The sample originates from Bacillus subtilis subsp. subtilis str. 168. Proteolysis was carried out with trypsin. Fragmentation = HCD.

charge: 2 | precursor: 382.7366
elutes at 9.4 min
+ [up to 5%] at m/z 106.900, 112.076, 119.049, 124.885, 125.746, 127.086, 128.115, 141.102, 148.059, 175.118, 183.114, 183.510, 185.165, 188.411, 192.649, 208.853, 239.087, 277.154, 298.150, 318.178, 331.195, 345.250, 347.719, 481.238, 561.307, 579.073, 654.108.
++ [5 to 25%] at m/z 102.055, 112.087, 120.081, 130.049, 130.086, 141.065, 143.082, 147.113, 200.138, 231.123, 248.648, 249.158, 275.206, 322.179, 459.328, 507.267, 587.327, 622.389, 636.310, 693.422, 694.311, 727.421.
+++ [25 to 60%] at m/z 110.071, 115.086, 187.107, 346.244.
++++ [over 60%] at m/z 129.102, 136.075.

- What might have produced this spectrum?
  AAYIAKK (firm)

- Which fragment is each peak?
  147.113 -> y1+, 275.206 -> y2+, 346.244 -> y3+, 459.328 -> y4+, 622.389 -> y5+, 693.422 -> y6+, 143.082 -> b2+, 129.102 -> y1-H2O+, 130.086 -> y1-NH3+, 115.086 -> a2+, 136.075 -> immonium Y

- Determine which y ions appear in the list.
  y1, y2, y3, y4, y5 and y6.

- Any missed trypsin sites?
  The count is 1, after K6.

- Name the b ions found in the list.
  b2.

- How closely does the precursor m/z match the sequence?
  Using the theoretical m/z of 382.7369, one obtains an error of -0.8 ppm.